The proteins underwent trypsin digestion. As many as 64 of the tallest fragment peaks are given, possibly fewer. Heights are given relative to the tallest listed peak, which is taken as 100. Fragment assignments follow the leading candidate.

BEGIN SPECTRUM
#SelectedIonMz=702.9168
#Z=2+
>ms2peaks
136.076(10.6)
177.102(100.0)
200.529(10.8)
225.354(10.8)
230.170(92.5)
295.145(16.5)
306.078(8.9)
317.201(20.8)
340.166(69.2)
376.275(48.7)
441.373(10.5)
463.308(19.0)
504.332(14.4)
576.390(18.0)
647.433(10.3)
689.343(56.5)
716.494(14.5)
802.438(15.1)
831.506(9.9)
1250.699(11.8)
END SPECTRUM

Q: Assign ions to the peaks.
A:
- 376.275: y1 +K(tmt)
- 504.332: y2 +Q
- 716.494: y4 +LV
- 831.506: y5 +D
- 317.201: b1 +(tmt)-S
- 689.343: b4 +WAD
- 802.438: b5 +L
- 230.170: intact tag

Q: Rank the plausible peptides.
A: (tmt)-SWADLVQK(tmt)
Certainty: 0.99
Lower-ranked matches: -

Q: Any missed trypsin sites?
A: The peptide contains none.

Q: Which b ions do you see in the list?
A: b1, b4 and b5.

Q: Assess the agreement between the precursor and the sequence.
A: theoretical_mz=702.9162; error=+0.9 ppm.

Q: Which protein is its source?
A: Serine/threonine-protein kinase Sgk3 (SGK3, Q96BR1), residues 423 to 430.